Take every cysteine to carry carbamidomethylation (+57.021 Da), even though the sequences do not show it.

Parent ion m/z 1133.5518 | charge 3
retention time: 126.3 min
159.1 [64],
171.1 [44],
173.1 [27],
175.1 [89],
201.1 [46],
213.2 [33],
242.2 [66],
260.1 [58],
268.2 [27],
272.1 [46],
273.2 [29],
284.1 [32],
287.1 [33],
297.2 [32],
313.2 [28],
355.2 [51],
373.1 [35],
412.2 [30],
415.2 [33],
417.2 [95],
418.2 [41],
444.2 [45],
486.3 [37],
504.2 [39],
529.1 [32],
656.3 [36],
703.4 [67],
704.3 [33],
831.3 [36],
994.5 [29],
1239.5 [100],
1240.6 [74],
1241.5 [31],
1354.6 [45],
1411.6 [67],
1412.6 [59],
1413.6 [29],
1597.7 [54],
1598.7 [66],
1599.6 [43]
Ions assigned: 175.1: y1 +R | 417.2: y3 +IE | 703.4: y6 +GND | 831.3: y7 +K | 994.5: y8 +Y | 1239.5: y11 +GST | 1354.6: y12 +D | 1411.6: y13 +G | 1597.7: y14 +W | 171.1: b2 +AV | 272.1: b3 +T | 287.1: y2-NH3 | 412.2: b5-H2O | 656.3: b7-H2O | 159.1: imm W | 704.3: y6 M+1 | 1240.6: y11 M+1 | 1412.6: y13 M+1 | 1598.7: y14 M+1
Best match: AVTGTMLVAAMKEDGVNIWGDGSTYKGNDIER (fairly high)
Mods: none
Monoisotopic mass: 3397.6282 Da
Bond coverage: 11 of 31
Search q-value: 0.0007
Source protein: Argininosuccinate synthase (argG, Q8X9M0)
Protein positions: 108-139

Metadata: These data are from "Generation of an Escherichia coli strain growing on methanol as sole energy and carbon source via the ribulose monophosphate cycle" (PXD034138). Sample source (organism): Escherichia coli. The sample: material: cells. Protease used: trypsin. Run on Orbitrap Fusion Lumos. Expect fragment mass errors of up to 0.5 m/z.